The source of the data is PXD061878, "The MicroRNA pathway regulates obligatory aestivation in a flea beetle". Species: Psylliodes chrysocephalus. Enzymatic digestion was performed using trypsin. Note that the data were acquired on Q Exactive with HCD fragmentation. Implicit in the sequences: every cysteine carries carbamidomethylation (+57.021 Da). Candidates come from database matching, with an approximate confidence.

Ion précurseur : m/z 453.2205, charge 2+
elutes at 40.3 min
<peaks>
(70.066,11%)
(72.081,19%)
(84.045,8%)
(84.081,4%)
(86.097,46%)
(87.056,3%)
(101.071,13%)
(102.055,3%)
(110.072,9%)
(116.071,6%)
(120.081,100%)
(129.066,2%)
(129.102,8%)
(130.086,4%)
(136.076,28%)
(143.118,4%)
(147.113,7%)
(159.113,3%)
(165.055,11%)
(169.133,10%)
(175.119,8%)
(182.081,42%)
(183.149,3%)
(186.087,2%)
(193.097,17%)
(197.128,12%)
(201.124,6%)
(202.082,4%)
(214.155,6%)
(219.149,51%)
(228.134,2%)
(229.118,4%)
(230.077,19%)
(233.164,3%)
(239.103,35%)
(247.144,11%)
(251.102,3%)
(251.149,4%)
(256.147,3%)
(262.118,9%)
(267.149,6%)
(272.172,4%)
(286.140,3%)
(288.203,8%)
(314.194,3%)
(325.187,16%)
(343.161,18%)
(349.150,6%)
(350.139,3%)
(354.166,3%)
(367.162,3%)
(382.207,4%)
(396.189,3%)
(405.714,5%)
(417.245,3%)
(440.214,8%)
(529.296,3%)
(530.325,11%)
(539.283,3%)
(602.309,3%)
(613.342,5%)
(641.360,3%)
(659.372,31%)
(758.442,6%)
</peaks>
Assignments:
182.081 → y1
239.103 → y2
367.162 → y3
230.077 → b2
343.161 → b3
440.214 → b4
539.283 → b5
349.150 → y3-H2O
350.139 → y3-NH3
87.056 → a1
202.082 → a2
325.187 → PVQ internal
382.207 → PVQG internal
70.066 → imm(P)
72.081 → imm(V)
84.045 → imm(Q-NH3)
86.097 → imm(L/I)
101.071 → imm(Q)
136.076 → imm(Y)
Candidate sequences:
1. NDLPVQGY | 0.99
Mods: none
Monoisotopic mass: 904.4290 Da
Bonds covered: 6 of 7
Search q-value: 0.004
Source protein: Uncharacterized protein (PSYICH_LOCUS2143, A0A9P0CI49)
Residues: 206-213
Neutral mass: 904.426 Da
Peptide ends: one end was not made by the enzyme
Stretches of unproven order: N1-D2